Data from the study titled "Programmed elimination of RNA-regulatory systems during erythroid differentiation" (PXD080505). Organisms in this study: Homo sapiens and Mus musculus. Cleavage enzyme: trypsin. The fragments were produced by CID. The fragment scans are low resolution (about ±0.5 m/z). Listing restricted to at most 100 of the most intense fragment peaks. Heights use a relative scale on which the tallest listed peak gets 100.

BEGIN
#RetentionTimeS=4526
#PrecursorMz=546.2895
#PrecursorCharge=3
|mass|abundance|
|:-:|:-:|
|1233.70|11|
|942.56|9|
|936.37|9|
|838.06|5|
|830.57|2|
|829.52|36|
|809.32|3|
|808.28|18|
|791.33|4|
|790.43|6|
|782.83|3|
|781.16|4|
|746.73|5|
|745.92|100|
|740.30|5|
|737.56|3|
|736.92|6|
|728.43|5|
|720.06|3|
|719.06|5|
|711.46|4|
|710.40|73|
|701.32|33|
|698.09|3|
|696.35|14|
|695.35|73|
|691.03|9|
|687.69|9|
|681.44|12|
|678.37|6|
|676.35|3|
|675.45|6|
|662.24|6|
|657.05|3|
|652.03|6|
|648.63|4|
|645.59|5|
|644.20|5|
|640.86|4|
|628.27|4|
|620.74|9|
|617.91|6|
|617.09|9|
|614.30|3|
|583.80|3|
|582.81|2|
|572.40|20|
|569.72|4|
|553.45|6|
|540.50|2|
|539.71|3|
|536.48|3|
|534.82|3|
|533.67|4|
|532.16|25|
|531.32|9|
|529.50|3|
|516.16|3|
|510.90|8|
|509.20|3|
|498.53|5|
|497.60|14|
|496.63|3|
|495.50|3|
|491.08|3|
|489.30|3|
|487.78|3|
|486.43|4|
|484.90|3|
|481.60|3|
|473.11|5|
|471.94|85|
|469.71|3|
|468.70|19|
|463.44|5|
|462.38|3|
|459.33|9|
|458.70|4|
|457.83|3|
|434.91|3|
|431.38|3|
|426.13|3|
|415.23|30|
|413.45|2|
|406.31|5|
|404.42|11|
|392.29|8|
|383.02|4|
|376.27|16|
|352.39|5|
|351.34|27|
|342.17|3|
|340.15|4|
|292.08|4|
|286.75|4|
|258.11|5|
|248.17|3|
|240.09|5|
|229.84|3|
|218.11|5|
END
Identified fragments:
mz,ion
218.11,y2
404.42,y3
532.16,y4
695.35,y5
808.28,y6
936.37,y7
459.33,b2
572.40,b3
351.34,b4++
829.52,b5
415.23,b5++
942.56,b6
471.94,b6++
1233.70,b8
710.40,b9++
745.92,b10++
701.32,b4 or b9-H2O++
696.35,y5 iso1
809.32,y6 iso1
830.57,b5 iso1
Proposed peptide: (tmt)-TQLEQLYQWAQ, probability 0.99
Modifications: a TMT 6/10/11-plex tag on the N-terminus
Monoisotopic mass: 1635.8460 Da
Precursor mass error: +0.4 ppm
Bond coverage: 9 of 10
Peptide ends: one end was not made by the enzyme
Residues the ladder does not order: T1-Q2